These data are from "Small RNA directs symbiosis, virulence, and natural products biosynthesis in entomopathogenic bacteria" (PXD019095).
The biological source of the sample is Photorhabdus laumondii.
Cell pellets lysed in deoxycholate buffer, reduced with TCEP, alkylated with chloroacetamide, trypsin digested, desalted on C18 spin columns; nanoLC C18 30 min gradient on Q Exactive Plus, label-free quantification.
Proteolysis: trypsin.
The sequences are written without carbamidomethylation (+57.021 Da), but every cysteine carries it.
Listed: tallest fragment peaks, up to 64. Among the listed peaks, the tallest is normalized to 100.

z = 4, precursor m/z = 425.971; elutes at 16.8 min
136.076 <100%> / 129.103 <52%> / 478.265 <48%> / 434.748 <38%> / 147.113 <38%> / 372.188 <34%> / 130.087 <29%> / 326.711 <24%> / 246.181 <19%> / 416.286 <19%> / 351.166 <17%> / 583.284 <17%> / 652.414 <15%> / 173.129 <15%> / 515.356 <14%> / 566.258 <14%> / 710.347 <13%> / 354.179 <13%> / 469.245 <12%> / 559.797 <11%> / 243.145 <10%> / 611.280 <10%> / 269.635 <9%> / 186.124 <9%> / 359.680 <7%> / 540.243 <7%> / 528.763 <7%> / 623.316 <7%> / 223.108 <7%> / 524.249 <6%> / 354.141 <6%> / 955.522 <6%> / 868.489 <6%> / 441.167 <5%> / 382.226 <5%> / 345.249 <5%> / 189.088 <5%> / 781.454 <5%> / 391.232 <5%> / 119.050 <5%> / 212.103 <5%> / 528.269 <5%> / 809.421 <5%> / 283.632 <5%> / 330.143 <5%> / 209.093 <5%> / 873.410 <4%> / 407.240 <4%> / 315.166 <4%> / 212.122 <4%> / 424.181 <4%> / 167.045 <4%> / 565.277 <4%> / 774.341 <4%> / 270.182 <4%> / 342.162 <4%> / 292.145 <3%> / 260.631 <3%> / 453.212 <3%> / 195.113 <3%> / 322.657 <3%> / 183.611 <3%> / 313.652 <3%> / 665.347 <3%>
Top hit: GGKEPNYSSEHVAVVK
Chance of being right: 99%
Formula: C74H117N21O25; Calculated mass: 1699.8529 Da; Matched intensity: 79%; Backbone bonds with an ion: 13 of 15; Source protein: Phospho-2-dehydro-3-deoxyheptonate aldolase (aroG, A0A6L9JM44); Protein positions: 235-250; Organism: Photorhabdus laumondii; Residues the ladder does not order: G1-K3
Interpreted peaks:
- y1 +K, 147.113
- y2 +V, 246.181
- y3 +V, 345.249
- y3^2, 173.129
- y4 +A, 416.286
- y5 +V, 515.356
- y6 +H, 652.414
- y6^2, 326.711
- y7 +E, 781.454
- y7^2, 391.232
- y8 +S, 868.489
- y8^2, 434.748
- y9 +S, 955.522
- y9^2, 478.265
- y10^2 +Y, 559.797
- y12^2 +PN, 665.347
- b3 +GGK, 243.145
- b4 +E, 372.188
- b5 +P, 469.245
- b6 +N, 583.284
- b6^2, 292.145
- y1-H2O, 129.103
- y1-NH3, 130.087
- y7-H2O^2, 382.226
- b4-H2O, 354.179
- b6-H2O, 565.277
- b6-NH3, 566.258
- b6-NH3^2, 283.632
- internal-GK, 186.124
- internal-PN, 212.103
- internal-VAV, 270.182
- internal-GKE, 315.166
- internal-SEH, 354.141
- internal-HVAV, 407.240
- internal-SSEH, 441.167
- internal-SEHV, 453.212
- Y immonium, 136.076